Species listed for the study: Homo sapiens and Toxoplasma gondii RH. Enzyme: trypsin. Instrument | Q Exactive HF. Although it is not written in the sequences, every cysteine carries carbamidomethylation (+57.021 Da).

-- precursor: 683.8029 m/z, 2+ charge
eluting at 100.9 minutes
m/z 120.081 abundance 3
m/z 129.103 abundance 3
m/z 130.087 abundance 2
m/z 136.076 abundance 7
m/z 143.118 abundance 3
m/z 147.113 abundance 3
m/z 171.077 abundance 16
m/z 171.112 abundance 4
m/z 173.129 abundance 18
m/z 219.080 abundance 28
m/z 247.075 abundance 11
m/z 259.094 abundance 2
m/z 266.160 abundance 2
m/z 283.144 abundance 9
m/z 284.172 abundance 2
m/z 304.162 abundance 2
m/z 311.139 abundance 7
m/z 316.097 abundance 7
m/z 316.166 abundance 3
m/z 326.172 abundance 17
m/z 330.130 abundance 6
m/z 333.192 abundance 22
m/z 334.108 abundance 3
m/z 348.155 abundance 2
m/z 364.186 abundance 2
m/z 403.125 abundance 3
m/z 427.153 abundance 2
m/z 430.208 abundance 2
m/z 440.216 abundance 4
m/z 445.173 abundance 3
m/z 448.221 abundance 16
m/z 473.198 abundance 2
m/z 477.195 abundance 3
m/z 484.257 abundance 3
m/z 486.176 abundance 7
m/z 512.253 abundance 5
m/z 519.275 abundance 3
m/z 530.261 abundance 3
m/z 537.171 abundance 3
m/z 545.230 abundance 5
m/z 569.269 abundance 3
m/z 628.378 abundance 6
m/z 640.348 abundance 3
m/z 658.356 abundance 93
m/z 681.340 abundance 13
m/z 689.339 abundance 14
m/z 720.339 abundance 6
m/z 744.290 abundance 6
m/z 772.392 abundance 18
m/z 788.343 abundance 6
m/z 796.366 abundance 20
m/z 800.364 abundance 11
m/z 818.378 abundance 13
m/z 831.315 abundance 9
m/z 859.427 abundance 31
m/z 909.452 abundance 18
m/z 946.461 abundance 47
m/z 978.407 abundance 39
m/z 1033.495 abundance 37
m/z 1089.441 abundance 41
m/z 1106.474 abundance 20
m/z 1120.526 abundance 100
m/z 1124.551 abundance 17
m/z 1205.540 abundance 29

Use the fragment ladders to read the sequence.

The precursor's neutral mass is 1365.591 Da, given m/z 683.8029 and charge 2+.

The y series goes from the C-terminus, and its starting value is water plus a proton (19.018):
y1 147.113: +128.095 = K
y2 333.192: +186.079 = W
y3 448.221: +115.029 = D
y5 658.356: +210.135 = a gap consistent with L/I + P
y6 772.392: +114.036 = N
y7 859.427: +87.035 = S
y8 946.461: +87.034 = S
y9 1033.495: +87.034 = S
y10 1120.526: +87.031 = S
Interval from the last y ion to the full peptide (MH+): 246.07 = a gap consistent with D + M

In the b series, reading runs from the N-terminus and begins at a proton (1.007):
b2 247.075: +246.068 = a gap consistent with D + M
b3 334.108: +87.033 = S

Sequence with mass gaps: [246.068]SSSSN[210.135]DWK.

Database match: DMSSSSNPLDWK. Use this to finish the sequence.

DM weighs 246.067, for the gap of 246.068.
PL weighs 210.137, for the gap of 210.135.
Peptide mass: 1365.587 Da (calculated).

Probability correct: 99%
Annotated peaks:
y10+	1120.526
y5+	658.356
y8+	946.461
y9+	1033.495
y7+	859.427
a2+	219.080
y2+	333.192
y6+	772.392
int(PLD)	326.172
y3+	448.221
b2+	247.075
b3-H2O+	316.097
int(PLDW)	512.253
int(NPLD)	440.216
y5-H2O+	640.348
y1-H2O+	129.103
b4-H2O+	403.125
y1+	147.113
y2-NH3+	316.166
b3+	334.108
y3-H2O+	430.208
y1-NH3+	130.087
Looks chimeric with: TVYFAEEVQCEGNSFHK (3+, m/z 682.31): y2+ 284.172, b3+ 364.186, y6+ 689.339, y7+ 818.378, y8+ 978.407, y9+ 1106.474, y10+ 1205.540